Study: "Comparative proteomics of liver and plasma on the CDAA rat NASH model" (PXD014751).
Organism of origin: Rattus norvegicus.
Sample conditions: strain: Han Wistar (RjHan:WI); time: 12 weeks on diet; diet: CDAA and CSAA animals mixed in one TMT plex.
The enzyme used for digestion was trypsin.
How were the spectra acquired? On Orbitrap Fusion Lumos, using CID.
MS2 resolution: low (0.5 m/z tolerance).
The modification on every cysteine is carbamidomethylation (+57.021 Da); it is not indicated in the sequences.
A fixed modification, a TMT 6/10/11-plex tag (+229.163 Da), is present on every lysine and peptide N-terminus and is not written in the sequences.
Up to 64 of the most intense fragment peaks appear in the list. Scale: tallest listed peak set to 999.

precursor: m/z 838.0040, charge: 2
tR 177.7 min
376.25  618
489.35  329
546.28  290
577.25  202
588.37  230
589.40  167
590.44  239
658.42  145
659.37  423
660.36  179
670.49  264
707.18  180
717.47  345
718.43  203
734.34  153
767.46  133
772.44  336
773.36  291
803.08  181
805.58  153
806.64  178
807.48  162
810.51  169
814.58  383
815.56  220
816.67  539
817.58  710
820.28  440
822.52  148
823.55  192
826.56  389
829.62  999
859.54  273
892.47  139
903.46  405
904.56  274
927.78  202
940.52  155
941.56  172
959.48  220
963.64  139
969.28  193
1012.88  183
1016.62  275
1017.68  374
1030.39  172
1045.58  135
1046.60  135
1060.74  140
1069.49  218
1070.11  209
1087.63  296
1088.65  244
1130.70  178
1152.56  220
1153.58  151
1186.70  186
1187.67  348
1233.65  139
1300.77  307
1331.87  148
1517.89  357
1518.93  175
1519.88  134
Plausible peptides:
#1 DNSILSVEVIK 0.99
Mods: only the fixed ones
Formula: C69[13C]8H133N15[15N]2O23
Monoisotopic mass: 1673.9969 Da
Error: -2.1 ppm
Share of listed intensity explained: 36%
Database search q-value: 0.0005
Residues whose order the peaks leave open: D1-S3
Peak annotations: y(1) at 376.25, y(5) at 816.67, b(4) at 659.37, y(6) at 903.46, y(4) at 717.47, b(5) at 772.44, y(2) at 489.35, b(8) at 1087.63, b(3) at 546.28, y(7) at 1016.62, y(6) M+1 at 904.56, b(6) at 859.54, b(8) M+1 at 1088.65, y(3) at 588.37, b(8)-H2O at 1069.49, y(4) M+1 at 718.43, b(9) at 1186.70, b(4) M+1 at 660.36, b(7)-NH3 at 941.56, b(7)-H2O at 940.52